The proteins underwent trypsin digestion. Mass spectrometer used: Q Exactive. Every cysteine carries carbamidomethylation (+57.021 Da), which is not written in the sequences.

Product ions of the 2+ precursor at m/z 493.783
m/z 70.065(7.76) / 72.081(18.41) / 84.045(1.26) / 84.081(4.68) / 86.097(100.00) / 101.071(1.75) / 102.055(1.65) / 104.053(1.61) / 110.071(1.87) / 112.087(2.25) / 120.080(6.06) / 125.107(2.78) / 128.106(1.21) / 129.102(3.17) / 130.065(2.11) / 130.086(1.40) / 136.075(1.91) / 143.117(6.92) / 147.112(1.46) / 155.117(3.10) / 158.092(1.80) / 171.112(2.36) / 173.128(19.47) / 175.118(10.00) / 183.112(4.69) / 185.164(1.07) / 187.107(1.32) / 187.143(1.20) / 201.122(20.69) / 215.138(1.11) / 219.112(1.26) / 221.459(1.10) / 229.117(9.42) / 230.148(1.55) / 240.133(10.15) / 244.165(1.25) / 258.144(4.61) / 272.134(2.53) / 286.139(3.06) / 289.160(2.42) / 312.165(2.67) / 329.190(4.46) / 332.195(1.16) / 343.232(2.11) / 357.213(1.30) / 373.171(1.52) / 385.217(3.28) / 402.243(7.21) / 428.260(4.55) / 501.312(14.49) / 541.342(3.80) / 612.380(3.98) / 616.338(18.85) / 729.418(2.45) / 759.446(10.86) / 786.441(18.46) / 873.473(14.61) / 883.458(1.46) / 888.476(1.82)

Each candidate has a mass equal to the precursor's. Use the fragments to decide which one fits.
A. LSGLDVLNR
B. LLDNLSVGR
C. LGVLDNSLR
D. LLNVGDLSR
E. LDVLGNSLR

It is A, LSGLDVLNR.

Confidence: firm
Annotated peaks:
86.097 imm. L/I
201.122 b2
173.128 a2
616.338 y5
786.441 y7
72.081 imm. V
873.473 y8
501.312 y4
240.133 b3-H2O
175.118 y1
229.117 internal LD
402.243 y3
143.117 internal GL-CO
183.112 b2-H2O
258.144 b3
385.217 y3-NH3
286.139 internal GLD
272.134 y2-NH3
729.418 y6
289.160 y2
171.112 internal GL
112.087 imm. R-NH3
158.092 y1-NH3
230.148 a3
373.171 internal SGLD